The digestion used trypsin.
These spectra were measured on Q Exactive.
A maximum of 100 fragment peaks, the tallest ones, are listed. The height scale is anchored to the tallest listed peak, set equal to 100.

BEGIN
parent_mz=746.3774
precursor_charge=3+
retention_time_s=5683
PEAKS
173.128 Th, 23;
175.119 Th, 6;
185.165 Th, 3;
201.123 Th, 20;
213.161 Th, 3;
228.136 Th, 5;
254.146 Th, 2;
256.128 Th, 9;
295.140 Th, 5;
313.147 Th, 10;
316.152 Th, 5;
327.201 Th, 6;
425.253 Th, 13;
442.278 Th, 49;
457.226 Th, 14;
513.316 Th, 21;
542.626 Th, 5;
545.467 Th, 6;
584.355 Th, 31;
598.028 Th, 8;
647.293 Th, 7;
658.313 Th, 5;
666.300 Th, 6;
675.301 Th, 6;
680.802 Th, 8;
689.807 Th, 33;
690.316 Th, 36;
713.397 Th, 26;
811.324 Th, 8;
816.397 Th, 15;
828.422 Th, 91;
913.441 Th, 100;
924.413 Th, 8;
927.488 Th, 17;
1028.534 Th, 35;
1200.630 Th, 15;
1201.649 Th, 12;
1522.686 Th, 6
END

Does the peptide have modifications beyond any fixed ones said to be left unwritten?
Yes. To be listed: carbamidomethylation on C2.

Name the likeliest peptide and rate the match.
#1 VC(cam)TDSTFLITATVDEAAPGLR (0.98)

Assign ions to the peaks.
[(173.128, "internal TV-CO"), (175.119, "y1"), (201.123, "internal TV"), (316.152, "internal TVD"), (425.253, "y4-NH3"), (442.278, "y4"), (513.316, "y5"), (584.355, "y6"), (713.397, "y7"), (811.324, "b7"), (828.422, "y8"), (924.413, "b8"), (927.488, "y9"), (1028.534, "y10"), (1200.630, "y12")]

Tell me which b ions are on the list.
b7 and b8.

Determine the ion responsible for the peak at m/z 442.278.
That's y4 at m/z 442.278, in other words the last 4 residues (PGLR), charge 1+.